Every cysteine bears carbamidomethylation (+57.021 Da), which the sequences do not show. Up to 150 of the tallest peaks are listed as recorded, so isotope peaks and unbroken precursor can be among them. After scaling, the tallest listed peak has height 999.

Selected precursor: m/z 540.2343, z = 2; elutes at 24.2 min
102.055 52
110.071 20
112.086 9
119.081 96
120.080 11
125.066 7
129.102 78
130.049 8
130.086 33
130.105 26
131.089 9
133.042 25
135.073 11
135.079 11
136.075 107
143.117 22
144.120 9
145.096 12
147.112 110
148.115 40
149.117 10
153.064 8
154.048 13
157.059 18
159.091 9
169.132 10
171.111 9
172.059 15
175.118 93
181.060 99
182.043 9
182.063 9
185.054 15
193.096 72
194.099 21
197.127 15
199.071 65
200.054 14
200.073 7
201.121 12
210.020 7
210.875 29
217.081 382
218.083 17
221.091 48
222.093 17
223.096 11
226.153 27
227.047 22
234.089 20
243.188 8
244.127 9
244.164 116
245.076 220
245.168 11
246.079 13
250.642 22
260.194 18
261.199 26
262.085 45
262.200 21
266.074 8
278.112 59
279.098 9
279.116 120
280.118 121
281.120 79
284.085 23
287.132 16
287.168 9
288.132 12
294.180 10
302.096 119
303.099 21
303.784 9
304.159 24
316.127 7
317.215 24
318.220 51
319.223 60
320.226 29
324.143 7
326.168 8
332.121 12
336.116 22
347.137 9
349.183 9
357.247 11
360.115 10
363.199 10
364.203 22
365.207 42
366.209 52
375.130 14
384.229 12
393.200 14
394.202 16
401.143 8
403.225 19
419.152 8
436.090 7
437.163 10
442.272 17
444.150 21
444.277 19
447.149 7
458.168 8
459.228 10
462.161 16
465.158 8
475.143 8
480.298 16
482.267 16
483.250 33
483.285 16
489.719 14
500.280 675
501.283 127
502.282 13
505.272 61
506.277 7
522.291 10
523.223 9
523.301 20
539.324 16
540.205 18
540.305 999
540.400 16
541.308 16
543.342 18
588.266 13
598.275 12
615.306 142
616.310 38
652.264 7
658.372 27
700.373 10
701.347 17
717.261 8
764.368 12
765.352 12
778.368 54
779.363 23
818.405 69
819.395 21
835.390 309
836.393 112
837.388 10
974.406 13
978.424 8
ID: DEGYDPVER (very high, 99%)
Precursor mass error: -2.5 ppm; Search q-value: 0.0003; Protein match: Nucleobindin-2-like (LOC116300255, A0A6P8IEY0); Position in protein: 267-275; Neutral mass: 1078.454 Da; Residues the ladder does not order: D1-E2
Fragment matches: 175.118 is y1 | 304.159 is y2 | 403.225 is y3 | 500.280 is y4 | 250.642 is y4^2+ | 615.306 is y5 | 778.368 is y6 | 835.390 is y7 | 245.076 is b2 | 302.096 is b3 | 465.158 is b4 | 287.132 is y2-17 | 482.267 is y4-18 | 483.250 is y4-17 | 598.275 is y5-17 | 284.085 is b3-18 | 447.149 is b4-18 | 217.081 is a2 | 437.163 is a4 | 169.132 is int(PV-28) | 193.096 is int(GY-28) | 197.127 is int(PV) | 221.091 is int(GY) | 279.098 is int(YD) | 326.168 is int(PVE) | 336.116 is int(GYD) | 102.055 is E immonium | 112.086 is R-17 immonium | 136.075 is Y immonium | 194.099 is int(GY-28) isotope | 218.083 is a2 isotope | 222.093 is int(GY) isotope | 246.079 is b2 isotope | 303.099 is b3 isotope | 501.283 is y4 isotope | 502.282 is y4 2nd isotope | 616.310 is y5 isotope | 836.393 is y7 isotope

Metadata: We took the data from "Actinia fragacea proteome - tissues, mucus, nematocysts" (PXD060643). Sample source (organism): Actinia fragacea. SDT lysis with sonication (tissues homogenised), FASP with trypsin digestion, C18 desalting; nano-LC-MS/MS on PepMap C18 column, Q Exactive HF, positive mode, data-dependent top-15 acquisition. The digestion used trypsin. Acquisition details: instrument Q Exactive HF, fragmentation HCD.